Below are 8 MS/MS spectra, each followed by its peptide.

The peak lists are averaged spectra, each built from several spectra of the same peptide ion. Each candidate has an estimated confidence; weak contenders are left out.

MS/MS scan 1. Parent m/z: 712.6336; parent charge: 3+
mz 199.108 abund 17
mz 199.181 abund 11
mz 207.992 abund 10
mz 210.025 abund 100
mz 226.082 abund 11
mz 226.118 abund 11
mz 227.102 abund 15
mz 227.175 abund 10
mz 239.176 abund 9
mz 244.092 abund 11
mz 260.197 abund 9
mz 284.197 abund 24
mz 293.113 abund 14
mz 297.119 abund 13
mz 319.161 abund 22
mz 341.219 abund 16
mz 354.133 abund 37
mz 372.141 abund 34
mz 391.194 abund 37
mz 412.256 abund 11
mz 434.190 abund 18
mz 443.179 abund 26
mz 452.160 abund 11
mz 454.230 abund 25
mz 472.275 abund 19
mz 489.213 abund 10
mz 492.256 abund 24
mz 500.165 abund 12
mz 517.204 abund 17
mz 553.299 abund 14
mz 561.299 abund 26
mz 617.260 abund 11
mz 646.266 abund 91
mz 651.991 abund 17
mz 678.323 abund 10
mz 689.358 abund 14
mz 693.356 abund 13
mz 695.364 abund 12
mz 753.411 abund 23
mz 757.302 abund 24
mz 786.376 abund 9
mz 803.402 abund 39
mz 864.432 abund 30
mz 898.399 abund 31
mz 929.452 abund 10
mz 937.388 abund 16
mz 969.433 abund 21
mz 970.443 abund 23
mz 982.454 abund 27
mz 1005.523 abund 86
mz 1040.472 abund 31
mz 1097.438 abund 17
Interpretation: ENAGYVIYEC(cam)YQPDDGDK (90%)
Chemical formula: C92H130N22O35S
Order not shown by the fragments: E1-N2, A3-C10, Y11-Q12, P13-D14, G16-K18
Labelled peaks: 319.161 (y3), 434.190 (y4), 646.266 (y6), 937.388 (y8), 244.092 (b2), 757.302 (y7-NH3), 226.082 (b2-H2O), 297.119 (b3-H2O), 517.204 (b5-H2O), 617.260 (b6-NH3), 391.194 (int(AGYV)), 452.160 (int(C(cam)YQ)), 500.165 (int(PDDGD))

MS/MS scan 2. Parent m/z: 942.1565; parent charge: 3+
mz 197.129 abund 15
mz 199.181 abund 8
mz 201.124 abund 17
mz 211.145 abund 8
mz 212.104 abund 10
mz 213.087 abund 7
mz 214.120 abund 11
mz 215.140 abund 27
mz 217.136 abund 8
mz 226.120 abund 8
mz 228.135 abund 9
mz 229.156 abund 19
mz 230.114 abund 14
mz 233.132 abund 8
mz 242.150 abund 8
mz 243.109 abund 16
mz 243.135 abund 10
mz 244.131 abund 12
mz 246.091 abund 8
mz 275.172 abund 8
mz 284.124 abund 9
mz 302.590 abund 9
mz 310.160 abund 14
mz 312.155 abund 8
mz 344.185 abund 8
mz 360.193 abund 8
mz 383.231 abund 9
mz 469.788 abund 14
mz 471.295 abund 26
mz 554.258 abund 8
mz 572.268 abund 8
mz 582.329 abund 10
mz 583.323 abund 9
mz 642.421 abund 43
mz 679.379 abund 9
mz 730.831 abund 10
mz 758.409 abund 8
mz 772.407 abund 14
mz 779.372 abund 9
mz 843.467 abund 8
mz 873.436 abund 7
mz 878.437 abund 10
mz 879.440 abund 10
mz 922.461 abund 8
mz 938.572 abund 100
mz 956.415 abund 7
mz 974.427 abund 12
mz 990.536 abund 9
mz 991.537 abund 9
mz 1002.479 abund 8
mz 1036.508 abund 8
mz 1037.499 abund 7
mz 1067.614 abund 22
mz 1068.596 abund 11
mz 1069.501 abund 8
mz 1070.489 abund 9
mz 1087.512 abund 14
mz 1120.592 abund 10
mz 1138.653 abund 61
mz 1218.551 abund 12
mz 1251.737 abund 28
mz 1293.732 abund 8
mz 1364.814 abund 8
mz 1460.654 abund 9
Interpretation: ELSNQSWELMNQLIAEPAQPTLALK (99%)
Chemical formula: C125H202N32O40S
Order not shown by the fragments: E1-L2, S3-Q5, S6-E8, N11-Q12, P17-Q19, P20-K25
Labelled peaks: 642.421 (y6), 938.572 (y9), 469.788 (y9^2+), 1067.614 (y10), 1138.653 (y11), 1251.737 (y12), 1364.814 (y13), 243.135 (b2), 572.268 (b5), 974.427 (b8), 1087.512 (b9), 1218.551 (b10), 1460.654 (b12), 312.155 (b3-H2O), 554.258 (b5-H2O), 956.415 (b8-H2O), 1069.501 (b9-H2O), 1070.489 (b9-NH3), 215.140 (a2), 201.124 (int(LS)), 226.120 (int(QP)), 242.150 (int(QL)), 243.109 (int(NQ)), 246.091 (int(MN)), 383.231 (int(PTLA))

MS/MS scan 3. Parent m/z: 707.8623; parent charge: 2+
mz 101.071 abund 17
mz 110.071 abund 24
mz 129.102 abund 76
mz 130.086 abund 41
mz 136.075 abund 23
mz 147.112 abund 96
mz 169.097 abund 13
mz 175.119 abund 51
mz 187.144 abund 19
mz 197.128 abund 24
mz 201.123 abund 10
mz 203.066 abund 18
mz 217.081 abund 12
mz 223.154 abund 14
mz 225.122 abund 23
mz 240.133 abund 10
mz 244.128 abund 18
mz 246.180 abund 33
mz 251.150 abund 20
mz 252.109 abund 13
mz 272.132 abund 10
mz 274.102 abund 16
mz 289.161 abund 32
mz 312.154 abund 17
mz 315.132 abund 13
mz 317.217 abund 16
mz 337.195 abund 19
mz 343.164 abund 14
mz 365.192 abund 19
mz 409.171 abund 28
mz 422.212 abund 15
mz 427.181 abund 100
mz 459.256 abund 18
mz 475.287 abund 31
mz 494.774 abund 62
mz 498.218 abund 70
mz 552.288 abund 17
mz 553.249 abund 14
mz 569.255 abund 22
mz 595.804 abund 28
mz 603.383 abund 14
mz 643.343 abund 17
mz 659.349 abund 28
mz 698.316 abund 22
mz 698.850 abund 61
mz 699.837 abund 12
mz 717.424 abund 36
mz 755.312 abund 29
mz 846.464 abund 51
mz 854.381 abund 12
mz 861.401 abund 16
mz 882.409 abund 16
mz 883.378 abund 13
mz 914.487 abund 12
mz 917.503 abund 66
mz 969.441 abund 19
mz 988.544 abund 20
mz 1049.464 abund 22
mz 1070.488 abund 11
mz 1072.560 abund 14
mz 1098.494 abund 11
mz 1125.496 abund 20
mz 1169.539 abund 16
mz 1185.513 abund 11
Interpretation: E(pyro)LSDAAENKGTAVK (99%)
Chemical formula: C59H99N17O23
Order not shown by the fragments: E1-L2, G10-T11
Labelled peaks: 147.112 (y1), 246.180 (y2), 317.217 (y3), 475.287 (y5), 603.383 (y6), 717.424 (y7), 846.464 (y8), 917.503 (y9), 459.256 (y9^2+), 988.544 (y10), 494.774 (y10^2+), 552.288 (y11^2+), 595.804 (y12^2+), 225.122 (b2), 312.154 (b3), 427.181 (b4), 498.218 (b5), 569.255 (b6), 1098.494 (b11), 1169.539 (b12), 129.102 (y1-H2O), 130.086 (y1-NH3), 643.343 (y13-H2O^2+), 409.171 (b4-H2O), 197.128 (a2), 698.850 (precursor-H2O^2+), 201.123 (int(LS)), 203.066 (int(SD)), 274.102 (int(SDA)), 315.132 (int(AEN))

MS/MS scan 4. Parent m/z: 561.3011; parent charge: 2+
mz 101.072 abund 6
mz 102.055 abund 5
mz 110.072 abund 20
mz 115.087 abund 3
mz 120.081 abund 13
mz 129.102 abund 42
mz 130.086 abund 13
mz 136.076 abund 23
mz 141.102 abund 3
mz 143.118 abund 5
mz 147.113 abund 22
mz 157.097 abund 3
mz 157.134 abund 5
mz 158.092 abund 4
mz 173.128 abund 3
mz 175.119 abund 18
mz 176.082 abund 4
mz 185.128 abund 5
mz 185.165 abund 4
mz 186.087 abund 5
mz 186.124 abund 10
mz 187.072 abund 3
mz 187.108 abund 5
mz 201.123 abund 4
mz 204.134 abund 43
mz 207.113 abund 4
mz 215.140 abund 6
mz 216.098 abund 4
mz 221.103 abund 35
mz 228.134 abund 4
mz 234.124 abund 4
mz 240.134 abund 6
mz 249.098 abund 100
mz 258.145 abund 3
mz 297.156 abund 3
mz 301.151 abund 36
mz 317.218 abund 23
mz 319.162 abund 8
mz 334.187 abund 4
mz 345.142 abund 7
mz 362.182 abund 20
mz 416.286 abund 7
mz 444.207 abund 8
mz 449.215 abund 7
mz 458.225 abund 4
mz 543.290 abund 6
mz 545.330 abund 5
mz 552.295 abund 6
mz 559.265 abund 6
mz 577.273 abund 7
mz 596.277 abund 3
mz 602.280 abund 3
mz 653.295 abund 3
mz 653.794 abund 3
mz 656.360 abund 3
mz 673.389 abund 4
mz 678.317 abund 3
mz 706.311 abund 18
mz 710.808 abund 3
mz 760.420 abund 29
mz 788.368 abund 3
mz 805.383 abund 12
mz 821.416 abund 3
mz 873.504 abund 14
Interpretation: E(pyro)HLSQEVLGK (99%)
Chemical formula: C49H80N14O16
Order not shown by the fragments: E1-H2
Labelled peaks: 147.113 (y1), 204.134 (y2), 317.218 (y3), 416.286 (y4), 545.330 (y5), 673.389 (y6), 760.420 (y7), 873.504 (y8), 249.098 (b2), 362.182 (b3), 449.215 (b4), 577.273 (b5), 706.311 (b6), 805.383 (b7), 129.102 (y1-H2O), 130.086 (y1-NH3), 186.124 (y2-H2O), 187.108 (y2-NH3), 656.360 (y6-NH3), 559.265 (b5-H2O), 221.103 (a2), 334.187 (a3), 678.317 (a6), 552.295 (precursor-H2O^2+), 173.128 (int(LS-CO)), 201.123 (int(LS)), 216.098 (int(SQ)), 345.142 (int(SQE)), 444.207 (int(SQEV)), 458.225 (int(LSQE)), 101.072 (immonium Q), 102.055 (immonium E), 110.072 (immonium H)

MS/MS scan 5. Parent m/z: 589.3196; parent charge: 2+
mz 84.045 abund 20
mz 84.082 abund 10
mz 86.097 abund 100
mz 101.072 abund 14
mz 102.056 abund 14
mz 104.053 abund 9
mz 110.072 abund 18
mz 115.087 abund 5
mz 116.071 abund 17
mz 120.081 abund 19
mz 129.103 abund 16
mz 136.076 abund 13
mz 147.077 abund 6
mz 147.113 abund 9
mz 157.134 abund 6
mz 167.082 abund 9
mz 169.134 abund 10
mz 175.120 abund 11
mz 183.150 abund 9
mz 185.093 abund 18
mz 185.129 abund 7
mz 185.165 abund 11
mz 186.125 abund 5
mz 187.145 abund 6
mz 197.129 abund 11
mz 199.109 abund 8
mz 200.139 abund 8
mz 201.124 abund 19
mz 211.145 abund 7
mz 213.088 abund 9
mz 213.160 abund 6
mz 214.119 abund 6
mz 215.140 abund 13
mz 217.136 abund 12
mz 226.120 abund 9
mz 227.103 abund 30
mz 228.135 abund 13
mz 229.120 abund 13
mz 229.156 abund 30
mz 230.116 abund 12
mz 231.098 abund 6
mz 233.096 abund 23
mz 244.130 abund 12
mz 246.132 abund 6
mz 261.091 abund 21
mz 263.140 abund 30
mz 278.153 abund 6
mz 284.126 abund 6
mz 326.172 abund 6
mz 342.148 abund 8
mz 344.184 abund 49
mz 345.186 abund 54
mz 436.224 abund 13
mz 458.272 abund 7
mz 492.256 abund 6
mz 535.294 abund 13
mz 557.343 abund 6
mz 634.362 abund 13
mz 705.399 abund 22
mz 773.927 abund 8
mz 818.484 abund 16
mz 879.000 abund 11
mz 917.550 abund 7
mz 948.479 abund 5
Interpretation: EMVLAVVGTMK (99%)
Chemical formula: C51H92N12O15S2
Order not shown by the fragments: E1-M2, G8-T9
Labelled peaks: 147.113 (y1), 278.153 (y2), 436.224 (y4), 535.294 (y5), 634.362 (y6), 705.399 (y7), 818.484 (y8), 917.550 (y9), 261.091 (b2), 129.103 (y1-H2O), 342.148 (b3-H2O), 102.056 (a1), 233.096 (a2), 84.045 (immonium E-H2O), 84.082 (immonium K-NH3), 86.097 (immonium L/I), 104.053 (immonium M)

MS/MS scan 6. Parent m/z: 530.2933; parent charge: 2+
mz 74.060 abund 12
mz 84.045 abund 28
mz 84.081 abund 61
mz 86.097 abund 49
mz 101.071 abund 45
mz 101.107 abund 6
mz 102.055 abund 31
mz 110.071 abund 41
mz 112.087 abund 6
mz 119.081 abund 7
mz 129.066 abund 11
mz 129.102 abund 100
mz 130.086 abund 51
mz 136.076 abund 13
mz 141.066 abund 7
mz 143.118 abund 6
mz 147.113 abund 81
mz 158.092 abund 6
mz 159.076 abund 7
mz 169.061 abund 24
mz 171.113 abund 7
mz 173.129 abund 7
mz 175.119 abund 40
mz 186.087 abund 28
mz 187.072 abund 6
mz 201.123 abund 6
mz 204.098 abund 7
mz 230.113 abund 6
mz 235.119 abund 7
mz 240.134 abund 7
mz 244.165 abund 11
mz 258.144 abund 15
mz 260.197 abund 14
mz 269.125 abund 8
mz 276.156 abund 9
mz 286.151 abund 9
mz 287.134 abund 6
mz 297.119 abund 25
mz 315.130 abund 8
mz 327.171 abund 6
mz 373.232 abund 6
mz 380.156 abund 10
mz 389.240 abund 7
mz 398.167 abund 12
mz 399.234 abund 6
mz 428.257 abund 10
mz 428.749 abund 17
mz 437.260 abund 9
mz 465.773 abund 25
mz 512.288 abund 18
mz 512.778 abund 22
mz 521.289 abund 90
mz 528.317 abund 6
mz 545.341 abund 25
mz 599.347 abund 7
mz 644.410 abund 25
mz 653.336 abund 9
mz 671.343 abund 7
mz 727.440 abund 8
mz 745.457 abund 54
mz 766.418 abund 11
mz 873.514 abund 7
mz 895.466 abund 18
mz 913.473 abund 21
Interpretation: EGQTVRLEK (99%)
Chemical formula: C44H78N14O16
Order not shown by the fragments: none
Labelled peaks: 147.113 (y1), 276.156 (y2), 389.240 (y3), 545.341 (y4), 644.410 (y5), 745.457 (y6), 373.232 (y6^2+), 873.514 (y7), 437.260 (y7^2+), 465.773 (y8^2+), 187.072 (b2), 315.130 (b3), 671.343 (b6), 913.473 (b8), 129.102 (y1-H2O), 130.086 (y1-NH3), 258.144 (y2-H2O), 528.317 (y4-NH3), 727.440 (y6-H2O), 428.257 (y7-H2O^2+), 428.749 (y7-NH3^2+), 169.061 (b2-H2O), 297.119 (b3-H2O), 398.167 (b4-H2O), 653.336 (b6-H2O), 327.171 (b6-H2O^2+), 766.418 (b7-H2O), 895.466 (b8-H2O), 102.055 (a1), 159.076 (a2), 287.134 (a3), 521.289 (precursor-H2O^2+), 158.092 (int(GQ-CO)), 173.129 (int(TV-CO)), 186.087 (int(GQ)), 201.123 (int(TV)), 230.113 (int(QT)), 399.234 (int(RLE)), 74.060 (immonium T), 84.045 (immonium E-H2O), 84.081 (immonium K-NH3), 86.097 (immonium L/I), 101.071 (immonium Q), 101.107 (immonium K), 112.087 (immonium R-NH3)

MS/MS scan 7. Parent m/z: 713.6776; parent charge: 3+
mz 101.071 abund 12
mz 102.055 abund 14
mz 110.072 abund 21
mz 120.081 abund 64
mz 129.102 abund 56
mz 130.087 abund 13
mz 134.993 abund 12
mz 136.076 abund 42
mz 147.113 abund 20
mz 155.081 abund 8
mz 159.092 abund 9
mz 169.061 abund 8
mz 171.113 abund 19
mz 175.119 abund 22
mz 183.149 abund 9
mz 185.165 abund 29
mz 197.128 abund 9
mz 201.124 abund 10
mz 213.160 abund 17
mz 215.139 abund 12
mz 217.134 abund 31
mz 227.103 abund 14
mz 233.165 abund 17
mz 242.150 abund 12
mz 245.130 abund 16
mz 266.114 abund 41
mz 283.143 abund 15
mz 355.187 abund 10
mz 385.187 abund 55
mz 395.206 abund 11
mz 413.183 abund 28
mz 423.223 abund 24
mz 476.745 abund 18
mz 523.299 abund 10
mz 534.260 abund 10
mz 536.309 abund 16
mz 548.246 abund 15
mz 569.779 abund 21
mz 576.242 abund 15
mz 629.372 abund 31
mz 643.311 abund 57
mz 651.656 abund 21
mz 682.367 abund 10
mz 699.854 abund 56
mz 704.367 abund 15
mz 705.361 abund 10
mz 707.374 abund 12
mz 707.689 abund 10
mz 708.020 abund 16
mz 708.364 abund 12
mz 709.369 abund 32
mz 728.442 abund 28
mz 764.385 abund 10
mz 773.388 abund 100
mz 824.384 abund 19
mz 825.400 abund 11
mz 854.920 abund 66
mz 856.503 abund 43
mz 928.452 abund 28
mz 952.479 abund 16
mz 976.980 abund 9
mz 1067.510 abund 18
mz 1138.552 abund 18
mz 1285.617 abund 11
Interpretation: EGPFYFLFADKDGEKYGR (99%)
Chemical formula: C101H139N23O29
Order not shown by the fragments: E1-G2, G13-E14, Y16-G17
Labelled peaks: 175.119 (y1), 395.206 (y3), 523.299 (y4), 709.369 (y6), 355.187 (y6^2+), 824.384 (y7), 952.479 (y8), 476.745 (y8^2+), 1067.510 (y9), 534.260 (y9^2+), 1138.552 (y10), 569.779 (y10^2+), 1285.617 (y11), 643.311 (y11^2+), 699.854 (y12^2+), 773.388 (y13^2+), 854.920 (y14^2+), 928.452 (y15^2+), 976.980 (y16^2+), 651.656 (y16^3+), 764.385 (y13-H2O^2+), 169.061 (b2-H2O), 266.114 (b3-H2O), 413.183 (b4-H2O), 576.242 (b5-H2O), 102.055 (a1), 155.081 (int(GP)), 217.134 (int(PF-CO)), 245.130 (int(PF)), 120.081 (immonium F), 136.076 (immonium Y), 825.400 (y7 isotope)

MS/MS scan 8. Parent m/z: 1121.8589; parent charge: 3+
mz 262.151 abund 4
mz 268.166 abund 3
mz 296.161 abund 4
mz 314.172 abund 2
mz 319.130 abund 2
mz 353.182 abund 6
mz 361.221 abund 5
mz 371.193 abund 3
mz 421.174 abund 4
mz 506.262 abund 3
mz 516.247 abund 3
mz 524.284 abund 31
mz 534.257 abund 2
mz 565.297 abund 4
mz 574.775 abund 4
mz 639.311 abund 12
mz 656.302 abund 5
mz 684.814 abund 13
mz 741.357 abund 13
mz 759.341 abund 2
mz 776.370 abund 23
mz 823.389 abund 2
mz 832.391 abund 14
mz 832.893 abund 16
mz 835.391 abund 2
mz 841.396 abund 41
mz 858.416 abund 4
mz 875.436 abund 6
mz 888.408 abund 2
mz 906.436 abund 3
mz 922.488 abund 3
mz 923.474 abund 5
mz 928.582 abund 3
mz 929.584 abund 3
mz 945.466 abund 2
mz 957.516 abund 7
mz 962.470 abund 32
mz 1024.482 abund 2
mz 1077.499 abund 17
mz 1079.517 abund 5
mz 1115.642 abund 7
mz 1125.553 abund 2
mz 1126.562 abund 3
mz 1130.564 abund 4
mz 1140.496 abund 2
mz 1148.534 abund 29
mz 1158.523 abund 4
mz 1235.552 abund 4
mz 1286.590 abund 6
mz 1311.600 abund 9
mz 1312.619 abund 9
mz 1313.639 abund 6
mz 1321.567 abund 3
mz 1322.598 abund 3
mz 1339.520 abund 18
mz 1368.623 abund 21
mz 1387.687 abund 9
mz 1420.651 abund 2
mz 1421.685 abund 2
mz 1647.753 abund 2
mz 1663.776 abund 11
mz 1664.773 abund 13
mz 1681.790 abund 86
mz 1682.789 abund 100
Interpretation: EAIGYADSVHDYVSRDMMIEILRDEEGHI (90%)
Chemical formula: C144H223N39O50S2
Order not shown by the fragments: E1-I3, A6-D7, S8-V9, H10-D11, S14-R15, D16-I19, E20-I29
Labelled peaks: 1322.598 (y22^2+), 314.172 (b3), 371.193 (b4), 534.257 (b5), 906.436 (b9), 1158.523 (b11), 1321.567 (b12), 1420.651 (b13), 1663.776 (b15), 832.391 (b15^2+), 1077.499 (b19^2+), 1682.789 (y14-H2O), 1313.639 (y22-H2O^2+), 296.161 (b3-H2O), 353.182 (b4-H2O), 516.247 (b5-H2O), 888.408 (b9-H2O), 1140.496 (b11-H2O), 823.389 (b15-H2O^2+), 506.262 (a5), 832.893 (b15^2+ isotope), 1664.773 (b15 isotope)

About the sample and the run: Material from Escherichia coli was analysed. Fragmentation mode: HCD.